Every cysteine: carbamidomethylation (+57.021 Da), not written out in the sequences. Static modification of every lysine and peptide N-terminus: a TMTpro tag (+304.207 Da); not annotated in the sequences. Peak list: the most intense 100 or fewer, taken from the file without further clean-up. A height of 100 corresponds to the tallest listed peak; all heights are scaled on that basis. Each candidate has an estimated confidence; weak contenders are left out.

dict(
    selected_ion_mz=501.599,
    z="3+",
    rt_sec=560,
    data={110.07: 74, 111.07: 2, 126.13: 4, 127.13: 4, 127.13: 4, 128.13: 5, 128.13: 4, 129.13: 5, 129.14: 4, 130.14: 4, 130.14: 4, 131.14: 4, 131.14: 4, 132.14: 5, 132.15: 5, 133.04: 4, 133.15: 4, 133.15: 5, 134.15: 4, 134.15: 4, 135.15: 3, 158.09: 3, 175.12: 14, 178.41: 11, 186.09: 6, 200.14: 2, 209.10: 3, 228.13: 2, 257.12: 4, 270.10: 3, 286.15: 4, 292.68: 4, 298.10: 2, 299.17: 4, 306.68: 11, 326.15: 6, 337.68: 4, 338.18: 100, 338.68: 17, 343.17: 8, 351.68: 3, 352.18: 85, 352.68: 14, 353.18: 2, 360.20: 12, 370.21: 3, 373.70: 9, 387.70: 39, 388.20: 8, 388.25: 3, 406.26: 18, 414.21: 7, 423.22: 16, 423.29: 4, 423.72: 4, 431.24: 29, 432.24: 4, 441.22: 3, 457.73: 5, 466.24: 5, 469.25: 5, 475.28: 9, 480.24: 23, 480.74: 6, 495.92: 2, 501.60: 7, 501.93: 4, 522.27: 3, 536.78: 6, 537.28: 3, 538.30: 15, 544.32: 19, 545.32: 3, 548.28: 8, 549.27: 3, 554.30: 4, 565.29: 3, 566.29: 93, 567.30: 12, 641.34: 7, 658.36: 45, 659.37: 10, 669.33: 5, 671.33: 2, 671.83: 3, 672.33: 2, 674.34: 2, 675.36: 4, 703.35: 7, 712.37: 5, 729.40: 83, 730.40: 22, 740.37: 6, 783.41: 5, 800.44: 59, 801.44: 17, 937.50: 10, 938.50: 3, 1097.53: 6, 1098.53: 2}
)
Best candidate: TCHAANLAGQR
Confidence: near certain
Elemental formula: C55[13C]7H104N20[15N]2O19S
Calculated monoisotopic mass: 1501.7744 Da
Intensity explained: 81%
Backbone bonds with an ion: 9 of 10
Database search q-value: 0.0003
Taxon: Homo sapiens
Identified fragments: imm. H 110.07, imm. H isotope 111.07, reporter ion 126.13, reporter ion 127.13, reporter ion 127.13, reporter ion 128.13, reporter ion 128.13, reporter ion 129.13, reporter ion 129.14, reporter ion 130.14, reporter ion 130.14, reporter ion 131.14, reporter ion 131.14, reporter ion 132.14, reporter ion 132.15, imm. C(cam) 133.04, reporter ion 133.15, reporter ion 133.15, reporter ion 134.15, reporter ion 134.15, reporter ion 135.15, y1-NH3 158.09, y1 175.12, internal-AN 186.09, internal-NL-CO 200.14, internal-HA 209.10, internal-NL 228.13, internal-AAN 257.12, internal-CH-CO 270.10, y2-NH3 286.15, internal-CH 298.10, internal-ANL 299.17, y3-NH3 343.17, b3 2+ 352.18, b3 2+ isotope 352.68, b3 2+ 2nd isotope 353.18, y3 360.20, internal-AANL 370.21, b4 2+ 387.70, b4 2+ isotope 388.20, b1 406.26, y4-NH3 414.21, b5 2+ 423.22, b5 2+ isotope 423.72, y4 431.24, y4 isotope 432.24, y9 2+ 469.25, b6 2+ 480.24, b6 2+ isotope 480.74, prec-NH3 3+ 495.92, prec 3+ 501.60, prec 3+ isotope 501.93, b7 2+ 536.78, b7 2+ isotope 537.28, a2 538.30, y5 544.32, y5 isotope 545.32, b2-H2O 548.28, y10 2+ 549.27, b2 566.29, b2 isotope 567.30, y6-NH3 641.34, y6 658.36, y6 isotope 659.37, a3 675.36, b3 703.35, y7-NH3 712.37, y7 729.40, y7 isotope 730.40, y8-NH3 783.41, y8 800.44, y8 isotope 801.44, y9 937.50, y9 isotope 938.50, y10 1097.53, y10 isotope 1098.53

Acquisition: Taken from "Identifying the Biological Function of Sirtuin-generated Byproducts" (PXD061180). Sample from Homo sapiens. Conditions of this sample: strain: HCT116; material: cell lysate; extract: soluble fraction after 48-58 °C heat gradient; multiplexed treatments: water control, O-acetyl-ADP-ribose, ADP-ribose, nicotinamide, NAD, AMP (1 mM each). The protease used was trypsin. Spectra were acquired by HCD fragmentation; the instrument was Orbitrap Fusion Lumos.